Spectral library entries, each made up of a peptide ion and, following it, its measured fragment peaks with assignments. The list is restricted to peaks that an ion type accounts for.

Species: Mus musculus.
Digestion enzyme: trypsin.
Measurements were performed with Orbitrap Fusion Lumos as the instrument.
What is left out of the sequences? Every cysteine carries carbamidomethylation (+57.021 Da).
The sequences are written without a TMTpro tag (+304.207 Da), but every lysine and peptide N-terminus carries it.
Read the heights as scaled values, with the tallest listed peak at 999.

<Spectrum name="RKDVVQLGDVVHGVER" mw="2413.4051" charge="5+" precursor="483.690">
<mz>101.072 110.072 157.098 175.120 195.089 287.137 294.158 299.160 304.162 305.217 336.888 403.233 423.202 443.225 445.621 460.253 496.319 502.323 504.830 540.665 573.688 580.287 597.312 603.894 647.407 667.927 696.383 752.985 810.491 860.032 967.494 1080.585</mz>
<intensity>52 986 36 270 75 65 42 441 37 42 188 53 40 39 137 733 100 55 60 999 64 36 505 42 60 53 113 36 629 55 78 37</intensity>
<ann>"Q immonium" "H immonium" "GV internal" "y1" "HG internal" "y2-NH3" "VHG internal" "y5++" "y2" "intact tag" "b3+++" "y3" "HGVE internal" "y4-NH3" "b6+++" "y4" "b3-NH3++" "b8+++" "b3++" "b9+++" "b10+++" "y5-NH3" "y5" "b5++" "KDV internal" "b6++" "y6" "b8++" "b9++" "b10++" "y9" "y10"</ann>
</Spectrum>
Match confidence: near certain

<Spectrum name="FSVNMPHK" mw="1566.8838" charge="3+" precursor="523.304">
<mz>104.053 110.072 120.082 187.109 207.125 235.120 294.694 305.216 343.220 424.289 451.322 452.281 511.324 521.306 539.317 570.369 588.382 610.393 620.374 638.385 685.435 724.437 752.429 855.477 883.471</mz>
<intensity>465 692 99 35 140 234 563 331 158 91 940 334 73 135 633 36 507 156 111 538 502 170 999 83 159</intensity>
<ann>"M immonium" "H immonium" "F immonium" "SV internal" "PH-CO internal" "PH internal" "y2++" "intact tag" "y3++" "a1" "y1" "b1" "a2" "b2-H2O" "b2" "y2-H2O" "y2" "a3" "b3-H2O" "b3" "y3" "a4" "b4" "a5" "b5"</ann>
</Spectrum>
Match confidence: near certain